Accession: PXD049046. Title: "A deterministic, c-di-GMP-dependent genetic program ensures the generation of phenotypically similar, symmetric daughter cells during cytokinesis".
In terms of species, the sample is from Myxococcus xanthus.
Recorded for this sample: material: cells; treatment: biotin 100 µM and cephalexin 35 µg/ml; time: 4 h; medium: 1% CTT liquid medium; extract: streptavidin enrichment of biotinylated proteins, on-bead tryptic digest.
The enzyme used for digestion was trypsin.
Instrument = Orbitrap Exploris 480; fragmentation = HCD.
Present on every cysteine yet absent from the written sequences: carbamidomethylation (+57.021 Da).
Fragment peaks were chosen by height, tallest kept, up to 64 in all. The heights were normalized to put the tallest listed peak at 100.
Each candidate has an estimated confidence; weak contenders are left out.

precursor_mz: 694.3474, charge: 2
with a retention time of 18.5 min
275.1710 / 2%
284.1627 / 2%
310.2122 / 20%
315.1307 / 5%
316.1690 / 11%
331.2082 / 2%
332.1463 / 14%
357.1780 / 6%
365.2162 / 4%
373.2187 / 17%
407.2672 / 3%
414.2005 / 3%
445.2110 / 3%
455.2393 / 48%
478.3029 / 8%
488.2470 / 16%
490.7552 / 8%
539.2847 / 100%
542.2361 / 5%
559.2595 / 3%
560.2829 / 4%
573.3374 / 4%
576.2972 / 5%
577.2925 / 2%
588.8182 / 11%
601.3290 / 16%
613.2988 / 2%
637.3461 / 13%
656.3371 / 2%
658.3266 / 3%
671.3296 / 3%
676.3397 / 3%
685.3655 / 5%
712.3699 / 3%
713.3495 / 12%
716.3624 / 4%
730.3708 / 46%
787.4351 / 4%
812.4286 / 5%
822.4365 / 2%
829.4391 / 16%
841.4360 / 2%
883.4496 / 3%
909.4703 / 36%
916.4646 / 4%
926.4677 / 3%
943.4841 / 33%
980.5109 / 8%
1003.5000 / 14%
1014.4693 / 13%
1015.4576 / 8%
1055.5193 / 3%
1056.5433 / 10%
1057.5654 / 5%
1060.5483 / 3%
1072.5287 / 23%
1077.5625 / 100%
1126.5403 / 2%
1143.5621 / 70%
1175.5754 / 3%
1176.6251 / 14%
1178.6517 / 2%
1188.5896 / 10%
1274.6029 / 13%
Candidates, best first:
  IMAENVELRPSE, probability 0.99
Mods: none | Elemental formula: C58H98N16O21S | Precursor error: -0.8 ppm | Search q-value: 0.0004 | Protein: Uncharacterized protein (MXAN_4211, Q1D4N7) | Termini: one end was not made by the enzyme | Order not fixed by the main ion series: P10-E12
What each peak is: 315.13 -> AEN internal | 316.17 -> b3 | 332.15 -> y3 | 357.18 -> y6-NH3++ | 414.20 -> AENV internal | 445.21 -> b4 | 488.25 -> y4 | 559.26 -> b5 | 601.33 -> y5 | 658.33 -> b6 | 712.37 -> y6-H2O | 713.35 -> y6-NH3 | 730.37 -> y6 | 829.44 -> y7 | 926.47 -> y8-NH3 | 943.48 -> y8 | 1056.54 -> b9 | 1072.53 -> y9 | 1126.54 -> y10-NH3 | 1143.56 -> y10 | 1274.60 -> y11